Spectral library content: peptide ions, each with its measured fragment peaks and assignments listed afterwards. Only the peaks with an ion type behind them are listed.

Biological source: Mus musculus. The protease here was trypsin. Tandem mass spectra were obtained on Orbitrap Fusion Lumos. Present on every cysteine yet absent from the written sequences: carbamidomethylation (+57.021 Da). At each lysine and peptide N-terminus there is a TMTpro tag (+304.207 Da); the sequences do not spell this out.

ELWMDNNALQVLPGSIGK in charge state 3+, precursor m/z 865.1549
101.072 <83> immonium Q
104.054 <179> immonium M
155.083 <97> int(PG)
159.093 <146> immonium W
224.105 <93> int(PGS-H2O)
230.077 <81> int(DN)
242.116 <148> int(PGS)
242.150 <82> int(LQ)
268.165 <84> int(LPG)
305.218 <82> whole tag
344.119 <68> int(DNN)
431.778 <83> y6^2
434.263 <311> b1
451.324 <359> y1
508.343 <786> y2
547.348 <544> b2
621.428 <125> y3
705.433 <84> a3
708.458 <150> y4
733.423 <793> b3
765.486 <200> y5
862.531 <999> y6
975.611 <139> y7
979.492 <187> b5
1093.551 <130> b6
P(correct): 0.99

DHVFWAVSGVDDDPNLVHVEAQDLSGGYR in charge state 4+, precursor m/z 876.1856
110.072 <347> immonium H
120.081 <255> immonium F
136.076 <125> immonium Y
159.092 <427> immonium W
175.120 <263> y1
209.141 <87> int(HV-CO)
212.104 <249> int(PN)
215.104 <101> int(VD)
237.135 <116> int(HV)
258.123 <93> int(WA)
279.155 <611> b2^2
305.216 <97> whole tag
306.159 <87> int(FW-CO)
325.189 <221> int(PNL)
328.689 <622> b3^2
334.156 <91> int(FW)
402.225 <491> b4^2
405.196 <83> int(FWA)
420.243 <431> b1
495.265 <277> b5^2
529.311 <108> a2
530.783 <698> b6^2
539.262 <92> y5
557.302 <999> b2
628.377 <126> a3
652.343 <382> y6
656.373 <427> b3
666.323 <124> y12^2
767.370 <90> y7
803.442 <375> b4
877.955 <118> y16^2
895.425 <87> y8
966.468 <226> y9
1095.512 <403> y10
1194.579 <430> y11
1331.637 <553> y12
1430.705 <171> y13
P(correct): 0.99